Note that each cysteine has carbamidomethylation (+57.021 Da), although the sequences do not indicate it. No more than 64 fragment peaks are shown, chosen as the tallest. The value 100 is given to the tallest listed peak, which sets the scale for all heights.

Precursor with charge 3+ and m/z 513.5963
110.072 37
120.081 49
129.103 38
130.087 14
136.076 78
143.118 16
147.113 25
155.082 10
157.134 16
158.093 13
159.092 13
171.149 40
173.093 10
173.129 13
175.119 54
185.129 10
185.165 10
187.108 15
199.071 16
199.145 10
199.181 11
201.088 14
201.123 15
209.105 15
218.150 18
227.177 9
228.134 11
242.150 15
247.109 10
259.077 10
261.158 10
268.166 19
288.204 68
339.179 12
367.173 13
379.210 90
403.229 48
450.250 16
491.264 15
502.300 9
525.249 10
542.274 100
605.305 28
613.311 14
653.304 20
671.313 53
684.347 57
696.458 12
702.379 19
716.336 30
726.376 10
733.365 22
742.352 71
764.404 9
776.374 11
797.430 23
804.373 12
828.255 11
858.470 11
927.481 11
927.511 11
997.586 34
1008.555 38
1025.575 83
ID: LQHAYALAEYGFR (99%)
Mods: none
Chemical formula: C72H103N19O19
Monoisotopic mass: 1537.7678 Da
Mass error: -0.4 ppm
Cleavages seen: 9 of 12
From protein: Protein transport protein sec16 (SMACR_02664, A0A8S9A4I7)
Organism: Sordaria macrospora
Precursor neutral mass: 1537.767 Da
Residues the ladder does not order: L1-Q2, Y10-F12
Peaks accounted for: immonium H at 110.07 | immonium F at 120.08 | immonium Y at 136.08 | internal-AL-CO at 157.13 | y1-NH3+ at 158.09 | internal-AE-CO at 173.09 | y1+ at 175.12 | internal-AL at 185.13 | internal-AE at 201.09 | internal-HA at 209.11 | b2+ at 242.15 | b3+ at 379.21 | b4+ at 450.25 | y4-NH3+ at 525.25 | y4+ at 542.27 | b5+ at 613.31 | y5-H2O+ at 653.30 | y5+ at 671.31 | b6+ at 684.35 | y6+ at 742.35 | b7+ at 797.43

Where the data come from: The sample comes from Sordaria macrospora. enzyme=trypsin. Tandem mass spectra were obtained on Q Exactive HF. Fragments with a clear isotope pattern were recalculated as singly charged ions.